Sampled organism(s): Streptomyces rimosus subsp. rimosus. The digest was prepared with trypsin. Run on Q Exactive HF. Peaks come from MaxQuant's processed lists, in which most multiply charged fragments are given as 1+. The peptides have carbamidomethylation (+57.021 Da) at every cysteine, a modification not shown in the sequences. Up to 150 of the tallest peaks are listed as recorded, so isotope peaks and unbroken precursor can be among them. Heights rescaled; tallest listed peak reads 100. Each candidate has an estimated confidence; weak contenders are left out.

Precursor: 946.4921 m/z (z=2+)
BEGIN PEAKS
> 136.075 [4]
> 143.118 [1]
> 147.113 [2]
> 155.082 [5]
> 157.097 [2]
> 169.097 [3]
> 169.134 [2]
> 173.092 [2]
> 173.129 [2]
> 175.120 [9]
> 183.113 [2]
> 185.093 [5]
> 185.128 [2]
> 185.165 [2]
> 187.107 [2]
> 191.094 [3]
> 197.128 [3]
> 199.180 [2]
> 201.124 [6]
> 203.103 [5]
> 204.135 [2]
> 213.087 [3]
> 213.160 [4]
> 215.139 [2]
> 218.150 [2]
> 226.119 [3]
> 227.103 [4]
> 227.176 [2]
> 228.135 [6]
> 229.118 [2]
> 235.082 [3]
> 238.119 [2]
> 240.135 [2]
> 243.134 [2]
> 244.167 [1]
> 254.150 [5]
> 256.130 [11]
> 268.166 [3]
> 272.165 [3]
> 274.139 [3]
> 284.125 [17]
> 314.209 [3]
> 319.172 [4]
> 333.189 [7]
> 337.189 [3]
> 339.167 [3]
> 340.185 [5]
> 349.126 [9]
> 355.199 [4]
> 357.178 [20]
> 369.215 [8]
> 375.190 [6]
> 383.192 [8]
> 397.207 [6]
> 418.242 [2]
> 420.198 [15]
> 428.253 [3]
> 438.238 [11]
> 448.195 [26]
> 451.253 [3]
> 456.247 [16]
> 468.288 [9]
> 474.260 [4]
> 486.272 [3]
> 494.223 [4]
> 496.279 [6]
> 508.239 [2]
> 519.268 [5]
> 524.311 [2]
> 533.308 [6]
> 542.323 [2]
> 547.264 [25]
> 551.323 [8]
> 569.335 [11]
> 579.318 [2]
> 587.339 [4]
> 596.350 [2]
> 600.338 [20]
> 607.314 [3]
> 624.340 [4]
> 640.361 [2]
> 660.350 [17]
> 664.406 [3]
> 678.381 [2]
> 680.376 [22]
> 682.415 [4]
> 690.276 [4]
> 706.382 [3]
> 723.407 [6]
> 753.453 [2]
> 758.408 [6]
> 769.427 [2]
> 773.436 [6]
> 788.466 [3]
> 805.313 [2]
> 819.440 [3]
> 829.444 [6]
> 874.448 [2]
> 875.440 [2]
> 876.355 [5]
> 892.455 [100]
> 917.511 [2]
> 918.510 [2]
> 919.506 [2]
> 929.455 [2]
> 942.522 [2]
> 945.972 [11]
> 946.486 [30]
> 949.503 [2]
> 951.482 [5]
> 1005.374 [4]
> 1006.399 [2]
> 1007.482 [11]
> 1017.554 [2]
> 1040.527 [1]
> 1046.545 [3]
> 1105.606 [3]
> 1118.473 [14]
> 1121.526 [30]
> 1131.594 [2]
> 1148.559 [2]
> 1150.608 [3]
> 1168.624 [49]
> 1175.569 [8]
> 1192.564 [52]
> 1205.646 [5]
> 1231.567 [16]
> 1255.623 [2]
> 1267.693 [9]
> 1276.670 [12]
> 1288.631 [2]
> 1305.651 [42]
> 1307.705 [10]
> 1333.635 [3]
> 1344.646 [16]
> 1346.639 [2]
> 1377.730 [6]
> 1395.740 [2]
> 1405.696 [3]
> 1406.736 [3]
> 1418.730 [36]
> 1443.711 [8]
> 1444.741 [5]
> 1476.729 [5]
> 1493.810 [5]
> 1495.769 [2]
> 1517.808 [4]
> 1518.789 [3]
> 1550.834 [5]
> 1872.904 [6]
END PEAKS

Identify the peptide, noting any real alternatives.
TTATVLLANDPDFTVGTR
Confidence: very strong, 99%

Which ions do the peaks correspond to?
155.082  internal TA-H2O
157.097  internal VG
173.092  internal TA
173.129  internal TV-CO
175.120  y(1)
183.113  internal TV-H2O
185.093  b(2)-H2O
185.128  internal LA
185.165  internal VL-CO
199.180  internal LL-CO
201.124  internal TV
203.103  b(2)
213.087  internal DP
213.160  internal VL
227.176  internal LL
256.130  b(3)-H2O
274.139  b(3)
314.209  internal TVL
333.189  y(3)
357.178  b(4)-H2O
375.190  b(4)
456.247  b(5)-H2O
474.260  b(5)
533.308  y(5)
569.335  b(6)-H2O
587.339  b(6)
680.376  y(6)
682.415  b(7)-H2O
753.453  b(8)-H2O
874.448  y(8)-H2O
875.440  y(8)-NH3
892.455  y(8)
1007.482  y(9)
1121.526  y(10)
1192.564  y(11)
1288.631  y(12)-NH3
1305.651  y(12)
1418.730  y(13)
1443.711  b(14)-NH3
1517.808  y(14)

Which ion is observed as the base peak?
Peak at m/z 892.455, assigned y(8): the last 8 residues (PDFTVGTR), charge 1+.

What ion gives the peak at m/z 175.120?
The identity of the m/z 175.120 peak is y(1): the last residue (R), charge 1+.